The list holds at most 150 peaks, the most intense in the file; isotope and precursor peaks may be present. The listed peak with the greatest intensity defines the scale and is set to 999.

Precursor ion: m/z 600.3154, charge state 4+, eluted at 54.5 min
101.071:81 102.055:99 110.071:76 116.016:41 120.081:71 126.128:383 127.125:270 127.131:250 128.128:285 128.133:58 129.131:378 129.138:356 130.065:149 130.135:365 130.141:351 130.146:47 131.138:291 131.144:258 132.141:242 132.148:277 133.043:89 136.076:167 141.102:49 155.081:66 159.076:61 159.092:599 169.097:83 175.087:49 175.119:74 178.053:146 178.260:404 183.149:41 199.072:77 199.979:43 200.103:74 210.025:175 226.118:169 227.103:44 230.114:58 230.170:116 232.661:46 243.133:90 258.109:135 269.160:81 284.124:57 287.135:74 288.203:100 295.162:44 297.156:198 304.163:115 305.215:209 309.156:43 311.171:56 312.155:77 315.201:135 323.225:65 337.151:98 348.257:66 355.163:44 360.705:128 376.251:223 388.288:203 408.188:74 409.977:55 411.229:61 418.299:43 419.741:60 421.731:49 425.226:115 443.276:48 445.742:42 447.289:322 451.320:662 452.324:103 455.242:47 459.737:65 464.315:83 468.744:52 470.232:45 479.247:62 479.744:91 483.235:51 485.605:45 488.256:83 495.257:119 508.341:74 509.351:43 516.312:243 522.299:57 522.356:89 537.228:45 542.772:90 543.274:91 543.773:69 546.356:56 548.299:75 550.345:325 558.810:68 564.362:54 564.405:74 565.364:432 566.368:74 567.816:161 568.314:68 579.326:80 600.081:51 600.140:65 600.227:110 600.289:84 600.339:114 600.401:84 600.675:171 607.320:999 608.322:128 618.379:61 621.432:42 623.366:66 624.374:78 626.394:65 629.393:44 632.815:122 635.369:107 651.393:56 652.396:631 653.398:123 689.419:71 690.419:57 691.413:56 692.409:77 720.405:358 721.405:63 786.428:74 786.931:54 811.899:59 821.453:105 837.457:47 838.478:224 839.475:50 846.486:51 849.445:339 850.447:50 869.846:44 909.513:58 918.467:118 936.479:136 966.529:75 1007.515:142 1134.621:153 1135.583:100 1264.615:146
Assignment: (+304.21)-AAC(+57.02)LESAQEPAGAWSNK(+304.21)
Posterior probability: 99%
Formula: C91[13C]14H166N24[15N]4O33S
Theoretical neutral mass: 2397.2244 Da
Precursor error: +3.4 ppm
Bonds covered: 15 of 16
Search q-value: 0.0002
Neutral mass: 2397.232 Da
Order not fixed by the main ion series: P10-A11
Labelled peaks:
101.071  imm Q
102.055  imm E
126.128  reporter
127.125  reporter
127.131  reporter
128.128  reporter
128.133  reporter
129.131  reporter
129.138  reporter
130.135  reporter
130.141  reporter
130.146  reporter
131.138  reporter
131.144  reporter
132.141  reporter
132.148  reporter
133.043  imm C(cam)
141.102  internal PA-CO
159.076  internal SA
159.092  imm W
169.097  internal PA
200.103  internal AQ
226.118  internal PAG
227.103  internal EP
230.114  internal QE-CO
243.133  internal LE
258.109  internal QE
287.135  internal SAQ
297.156  internal PAGA
305.215  intact tag
337.151  internal QEP-H2O
348.257  a1
355.163  internal QEP
376.251  b1
411.229  y4-NH3++
419.741  y4++
447.289  b2
451.320  y1
452.324  y1 iso1
483.235  internal PAGAW
558.810  y8-H2O++
565.364  y2
566.368  y2 iso1
567.816  y8++
568.314  y8++ iso1
579.326  a3
607.320  b3
608.322  b3 iso1
635.369  y3-NH3
652.396  y3
653.398  y3 iso1
692.409  a4
720.405  b4
721.405  b4 iso1
821.453  y4-NH3
838.478  y4
839.475  y4 iso1
849.445  b5
850.447  b5 iso1
909.513  y5
918.467  b6-H2O
936.479  b6
966.529  y6
1007.515  b7
1134.621  y8
1135.583  b8
1264.615  b9

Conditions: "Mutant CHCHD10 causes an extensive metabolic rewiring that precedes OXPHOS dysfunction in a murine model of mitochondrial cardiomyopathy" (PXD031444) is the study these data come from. Origin (species): Mus musculus. Conditions of this sample: material: heart. Cleavage enzyme: trypsin. Data were collected with HCD fragmentation on Orbitrap Fusion Lumos.